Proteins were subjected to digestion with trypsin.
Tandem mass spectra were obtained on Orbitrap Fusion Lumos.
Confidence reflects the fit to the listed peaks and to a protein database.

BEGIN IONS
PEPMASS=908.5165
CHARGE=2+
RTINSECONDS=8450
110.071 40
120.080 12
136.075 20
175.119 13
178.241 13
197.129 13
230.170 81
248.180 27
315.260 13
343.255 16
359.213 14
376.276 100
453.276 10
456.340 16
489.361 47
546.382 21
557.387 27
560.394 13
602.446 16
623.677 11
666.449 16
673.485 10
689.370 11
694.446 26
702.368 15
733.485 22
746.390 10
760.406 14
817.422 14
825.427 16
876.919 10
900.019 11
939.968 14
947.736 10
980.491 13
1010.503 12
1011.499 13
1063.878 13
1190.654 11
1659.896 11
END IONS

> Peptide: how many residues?
Its length is 12 residues.

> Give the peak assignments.
120.080 (imm(F)), 136.075 (imm(Y)), 230.170 (cleaved tag), 359.213 (b1), 376.276 (y1), 489.361 (y2), 546.382 (y3), 760.406 (b5), 1010.503 (b7), 1011.499 (b7 isotope)

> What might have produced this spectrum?
[TMT6plex]-ESNTVYSFLGLK[TMT6plex] - 0.99

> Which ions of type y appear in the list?
y1, y2 and y3.

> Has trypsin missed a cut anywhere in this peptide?
Count: 0.

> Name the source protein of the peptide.
SH3 domain binding glutamate rich protein like 2 (SH3BGRL2, A0ABI7Y875), residues 252 to 263.